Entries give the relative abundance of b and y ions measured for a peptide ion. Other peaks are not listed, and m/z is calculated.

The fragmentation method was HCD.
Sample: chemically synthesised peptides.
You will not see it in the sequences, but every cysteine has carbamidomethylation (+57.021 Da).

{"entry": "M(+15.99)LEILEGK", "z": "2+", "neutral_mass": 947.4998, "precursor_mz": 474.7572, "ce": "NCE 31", "MZ": [204.134,688.388,559.345,446.261,261.127,333.177,390.169,147.113,801.472,503.253,616.337,401.239,745.380,223.634,802.401,344.697], "rel": [100,78,48,45,40,37,35,26,16,5,3,3,2,2,1,1], "ion": ["y2","y6","y5","y4","b2","y3","b3","y1","y7","b4","b5","y7²⁺","b6","y4²⁺","b7","y6²⁺"]}

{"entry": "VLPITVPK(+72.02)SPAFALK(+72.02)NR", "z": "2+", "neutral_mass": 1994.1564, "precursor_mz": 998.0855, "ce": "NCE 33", "MZ": [1372.758,988.557,1572.874,1075.589,686.883,1471.827,1275.706,524.344,175.119,213.160,1685.958,673.399,310.213,289.162], "rel": [100,12,11,10,9,9,4,2,2,2,2,1,1,1], "ion": ["y11","y8","y13","y9","y11²⁺","y12","y10","b5","y1","b2","y14","y5","b3","y2"]}

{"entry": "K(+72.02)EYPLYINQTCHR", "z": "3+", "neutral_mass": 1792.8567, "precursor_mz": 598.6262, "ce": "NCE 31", "MZ": [175.119,493.229,330.166,703.366,312.178,433.718,866.429,979.513,546.256,573.256,611.311], "rel": [100,87,59,51,38,17,11,8,6,2,2], "ion": ["y1","b3","b2","b5","y2","b6²⁺","b6","b7","y8²⁺","y4","b9²⁺"]}

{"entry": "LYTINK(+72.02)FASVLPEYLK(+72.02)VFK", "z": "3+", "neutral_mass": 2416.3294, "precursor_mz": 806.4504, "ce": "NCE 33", "MZ": [1095.609,912.993,1208.693,548.308,1062.585,593.366,512.279,147.113,294.181,998.556,869.513,1394.793,706.450,1307.761,197.128,1110.583,393.250,1152.630,604.850,806.953], "rel": [100,44,20,14,11,9,8,8,7,5,5,4,4,3,3,3,3,2,2,2], "ion": ["y8","b15²⁺","y9","y8²⁺","b17²⁺","y4","b8²⁺","y1","y2","y7","y6","y11","y5","y10","y3²⁺","b9","y3","y18²⁺","y9²⁺","y13²⁺"]}

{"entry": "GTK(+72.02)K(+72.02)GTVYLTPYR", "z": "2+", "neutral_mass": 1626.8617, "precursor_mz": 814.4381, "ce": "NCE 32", "MZ": [1069.568,435.235,175.119,536.283,359.193,812.430,1269.684,649.367,559.309,911.499,1012.546,735.404,159.076,338.182,635.346,1469.800,616.330,535.287,717.378], "rel": [100,71,54,40,38,35,35,18,15,14,13,5,5,5,3,3,2,1,1], "ion": ["y9","y3","y1","y4","b3","y6","y10","y5","b4","y7","y8","y11²⁺","b2","y2","y10²⁺","y11","b5","y9²⁺","b6"]}

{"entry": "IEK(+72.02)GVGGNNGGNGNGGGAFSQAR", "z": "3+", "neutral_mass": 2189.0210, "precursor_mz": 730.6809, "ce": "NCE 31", "MZ": [608.315,850.417,461.247,793.395,736.374,443.250,175.119,500.271,1021.481,679.352,374.215,243.134,246.156,599.340,713.383,699.324,964.460,568.266,471.238,656.361,499.749,827.426,1192.545,974.454,1135.524,941.469,613.792,1249.567,425.712,585.281,998.490,767.841,1008.462,1226.576,231.127], "rel": [100,83,68,62,46,42,31,25,24,24,23,23,22,22,21,20,15,12,9,7,7,6,6,5,4,4,4,4,2,2,2,2,1,1,1], "ion": ["y5","y9","y4","y8","y7","b3","y1","b4","y11","y6","y3","b2","y2","b5","b7","b15²⁺","y10","y12²⁺","b9²⁺","b6","b10²⁺","b8","y13","y21²⁺","y12","b9","b13²⁺","y14","y9²⁺","b12²⁺","b10","y17²⁺","b22²⁺","b13","y4²⁺"]}

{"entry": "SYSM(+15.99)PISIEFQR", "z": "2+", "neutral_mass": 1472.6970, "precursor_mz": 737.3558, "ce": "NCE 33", "MZ": [989.541,779.405,175.119,338.135,892.489,251.103,692.373,579.289,450.246,495.274,1223.609,485.170,303.178], "rel": [100,35,16,12,10,10,8,8,7,6,3,3,1], "ion": ["y8","y6","y1","b3","y7","b2","y5","y4","y3","y8²⁺","y10","b4","y2"]}